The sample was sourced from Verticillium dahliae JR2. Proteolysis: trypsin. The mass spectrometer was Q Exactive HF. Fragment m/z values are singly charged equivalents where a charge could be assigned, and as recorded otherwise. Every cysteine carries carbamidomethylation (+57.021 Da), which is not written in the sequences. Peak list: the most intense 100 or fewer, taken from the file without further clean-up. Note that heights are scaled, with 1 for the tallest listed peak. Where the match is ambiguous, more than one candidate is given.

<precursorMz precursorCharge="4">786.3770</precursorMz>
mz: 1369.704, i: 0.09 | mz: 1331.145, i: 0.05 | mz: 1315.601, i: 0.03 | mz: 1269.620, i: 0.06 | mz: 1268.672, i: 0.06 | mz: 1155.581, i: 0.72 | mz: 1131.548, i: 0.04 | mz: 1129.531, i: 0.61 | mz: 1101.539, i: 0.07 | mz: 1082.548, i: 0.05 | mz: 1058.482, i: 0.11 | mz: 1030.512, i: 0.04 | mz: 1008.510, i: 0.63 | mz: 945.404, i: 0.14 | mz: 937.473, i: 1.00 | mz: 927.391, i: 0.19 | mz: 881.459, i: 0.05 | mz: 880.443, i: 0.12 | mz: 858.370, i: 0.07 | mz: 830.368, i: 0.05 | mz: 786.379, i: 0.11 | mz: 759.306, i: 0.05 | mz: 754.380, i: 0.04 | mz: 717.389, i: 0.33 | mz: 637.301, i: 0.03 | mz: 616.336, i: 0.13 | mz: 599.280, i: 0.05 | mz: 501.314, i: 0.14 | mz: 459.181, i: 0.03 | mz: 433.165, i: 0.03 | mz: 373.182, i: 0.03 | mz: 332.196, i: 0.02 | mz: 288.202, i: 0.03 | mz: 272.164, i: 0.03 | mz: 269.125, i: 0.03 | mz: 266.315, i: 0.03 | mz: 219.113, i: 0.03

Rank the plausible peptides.
1. SREPECVSLAWSADGQTLFAGYTDNVIR [very strong, 99%]

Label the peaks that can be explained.
ion	m/z
internal FA	219.11
y2	288.20
internal LFA	332.20
b3	373.18
y4	501.31
b5	599.28
y5	616.34
y6	717.39
b6	759.31
precursor++++	786.38
b7	858.37
y7	880.44
b8-H2O	927.39
y8	937.47
b8	945.40
y9	1008.51
b9	1058.48
a10	1101.54
b10	1129.53
y10	1155.58
y11	1268.67
b11	1315.60
y12	1369.70

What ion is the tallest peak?
The peak at m/z 937.473 is the ion y8, which here means the last 8 residues (GYTDNVIR), charge 1+.

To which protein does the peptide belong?
Uncharacterized protein (BJF96_g993, A0A2J8FT54), residues 281 to 308.

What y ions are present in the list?
y2, y4, y5, y6, y7, y8, y9, y10, y11 and y12.

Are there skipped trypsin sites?
1 found, after R2.